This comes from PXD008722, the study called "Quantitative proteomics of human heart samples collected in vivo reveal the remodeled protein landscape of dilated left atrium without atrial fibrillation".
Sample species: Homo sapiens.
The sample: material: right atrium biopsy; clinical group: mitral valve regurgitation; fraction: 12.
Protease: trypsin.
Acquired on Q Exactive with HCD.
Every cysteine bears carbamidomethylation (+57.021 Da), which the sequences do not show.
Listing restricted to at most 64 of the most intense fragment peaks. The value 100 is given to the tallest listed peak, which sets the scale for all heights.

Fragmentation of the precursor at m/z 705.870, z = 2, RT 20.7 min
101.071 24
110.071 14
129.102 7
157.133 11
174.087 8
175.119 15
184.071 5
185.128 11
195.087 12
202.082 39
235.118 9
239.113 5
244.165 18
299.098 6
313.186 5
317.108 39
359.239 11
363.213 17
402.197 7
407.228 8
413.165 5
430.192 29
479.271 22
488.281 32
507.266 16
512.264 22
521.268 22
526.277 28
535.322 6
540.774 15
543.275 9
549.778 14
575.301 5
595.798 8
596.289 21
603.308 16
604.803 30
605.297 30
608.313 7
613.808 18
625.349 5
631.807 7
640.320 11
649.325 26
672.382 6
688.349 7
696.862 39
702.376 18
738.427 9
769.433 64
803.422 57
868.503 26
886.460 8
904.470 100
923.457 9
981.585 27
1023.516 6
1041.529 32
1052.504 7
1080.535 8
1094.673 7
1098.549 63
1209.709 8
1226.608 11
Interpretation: LAQGHTTVDELAR
Reliability: near certain
Other possibilities: -
Modified residues: none
Explained intensity: 63%
From protein: Plectin (PLEC, Q15149)
Location: 2809-2821
Taxon: Homo sapiens
Neutral mass: 1409.725 Da
Order not shown by the fragments: L11-A12
Peak assignments: 101.07 -> immonium Q | 110.07 -> immonium H | 157.13 -> a2 | 175.12 -> y1 | 185.13 -> b2 | 195.09 -> internal GH | 239.11 -> internal HT | 313.19 -> b3 | 359.24 -> y3 | 479.27 -> a5 | 488.28 -> y4 | 507.27 -> b5 | 512.26 -> y9-18^2 | 521.27 -> y9^2 | 540.77 -> y10-18^2 | 549.78 -> y10^2 | 603.31 -> y5 | 604.80 -> y11-18^2 | 605.30 -> y11-17^2 | 608.31 -> b6 | 613.81 -> y11^2 | 640.32 -> y12-18^2 | 649.33 -> y12^2 | 696.86 -> prec-18^2 | 702.38 -> y6 | 803.42 -> y7 | 886.46 -> y8-18 | 904.47 -> y8 | 923.46 -> b9 | 1023.52 -> y9-18 | 1041.53 -> y9 | 1052.50 -> b10 | 1080.54 -> y10-18 | 1098.55 -> y10 | 1226.61 -> y11
Probably co-isolated: NSDIIVPHKYPK (2+), giving 202.08 -> b2 | 244.17 -> y2 | 317.11 -> b3 | 407.23 -> y3 | 430.19 -> b4 | 535.32 -> y4 | 543.28 -> b5 | 672.38 -> y5 | 769.43 -> y6 | 868.50 -> y7 | 981.59 -> y8 | 1094.67 -> y9